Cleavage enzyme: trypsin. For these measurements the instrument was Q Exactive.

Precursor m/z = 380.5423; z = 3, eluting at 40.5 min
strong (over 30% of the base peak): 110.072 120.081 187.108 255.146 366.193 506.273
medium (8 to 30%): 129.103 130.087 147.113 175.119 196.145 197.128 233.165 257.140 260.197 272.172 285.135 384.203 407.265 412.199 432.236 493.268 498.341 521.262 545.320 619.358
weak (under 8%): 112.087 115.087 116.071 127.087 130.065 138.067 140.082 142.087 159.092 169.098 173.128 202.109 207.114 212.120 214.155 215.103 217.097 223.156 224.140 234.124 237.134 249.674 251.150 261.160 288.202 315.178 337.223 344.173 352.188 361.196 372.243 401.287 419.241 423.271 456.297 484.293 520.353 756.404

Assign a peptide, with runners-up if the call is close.
HFVHISFPR
Est. probability: 0.99

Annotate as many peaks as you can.
110.072: imm H
506.273: y4+
366.193: b3-H2O+
255.146: y2-NH3+
120.081: imm F
285.135: b2+
493.268: y8-NH3++
175.119: y1+
384.203: b3+
619.358: y5+
257.140: a2+
521.262: b4+
272.172: y2+
419.241: y3+
223.156: int HI-CO
361.196: b6++
237.134: int VH
112.087: imm R-NH3
251.150: int HI
352.188: b6-H2O++

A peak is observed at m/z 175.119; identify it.
Ion y1+ is the peak at m/z 175.119: the last residue (R), charge 1+.

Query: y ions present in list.
y1, y2, y3, y4 and y5.

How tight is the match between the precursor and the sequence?
Compared with the calculated m/z (380.5418), the error amounts to +1.3 ppm.

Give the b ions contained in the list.
b2, b3, b4 and b6.